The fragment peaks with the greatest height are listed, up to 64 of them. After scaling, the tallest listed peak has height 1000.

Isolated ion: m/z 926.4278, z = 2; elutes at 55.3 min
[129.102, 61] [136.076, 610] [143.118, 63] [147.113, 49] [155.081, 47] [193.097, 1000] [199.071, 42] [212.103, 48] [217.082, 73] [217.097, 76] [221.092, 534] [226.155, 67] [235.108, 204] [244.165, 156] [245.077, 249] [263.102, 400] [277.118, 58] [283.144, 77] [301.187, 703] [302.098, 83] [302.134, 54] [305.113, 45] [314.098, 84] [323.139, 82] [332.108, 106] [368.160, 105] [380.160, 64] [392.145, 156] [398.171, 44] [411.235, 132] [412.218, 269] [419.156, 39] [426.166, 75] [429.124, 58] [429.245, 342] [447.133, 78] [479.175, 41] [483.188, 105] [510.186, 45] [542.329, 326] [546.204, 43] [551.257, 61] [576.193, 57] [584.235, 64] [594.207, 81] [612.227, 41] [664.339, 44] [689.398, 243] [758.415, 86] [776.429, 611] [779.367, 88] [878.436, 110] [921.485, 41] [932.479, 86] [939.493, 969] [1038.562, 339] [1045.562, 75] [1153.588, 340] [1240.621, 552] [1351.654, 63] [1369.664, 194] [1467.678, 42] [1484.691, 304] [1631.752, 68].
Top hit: GYFDESDVYSFLQGPK
Conf.: near certain, 99%
Monoisotopic mass: 1850.8363 Da | Matched intensity: 89% | Backbone bonds with an ion: 14 of 15 | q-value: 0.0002 | Species: Roseburia intestinalis | Neutral mass: 1850.841 Da | Order not fixed by the main ion series: G1-Y2
Labelled peaks: 147.113 = y1, 244.165 = y2, 301.187 = y3, 429.245 = y4, 542.329 = y5, 689.398 = y6, 776.429 = y7, 939.493 = y8, 1038.562 = y9, 1153.588 = y10, 1240.621 = y11, 1369.664 = y12, 1484.691 = y13, 1631.752 = y14, 221.092 = b2, 368.160 = b3, 483.188 = b4, 612.227 = b5, 129.102 = y1-H2O, 226.155 = y2-H2O, 411.235 = y4-H2O, 412.218 = y4-NH3, 758.415 = y7-H2O, 921.485 = y8-H2O, 1351.654 = y12-H2O, 193.097 = a2, 584.235 = a5, 155.081 = int(GP), 199.071 = int(ES-H2O), 217.082 = int(ES), 217.097 = int(SF-H2O), 235.108 = int(SF), 245.077 = int(DE), 263.102 = int(FD), 302.134 = int(SDV), 314.098 = int(DES-H2O), 332.108 = int(DES), 380.160 = int(YSF-H2O), 392.145 = int(FDE), 398.171 = int(YSF), 426.166 = int(YFD), 447.133 = int(DESD), 479.175 = int(FDES), 136.076 = immonium Y

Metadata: Sample origin: Roseburia intestinalis L1-82. The sample: strain: L1-82; genome: PRJNA30005; medium: YCFA with 0.5% acetylated galactoglucomannan; time: mid-exponential phase. The digest was prepared with trypsin. For these measurements the instrument was Q Exactive and fragmentation was done by HCD.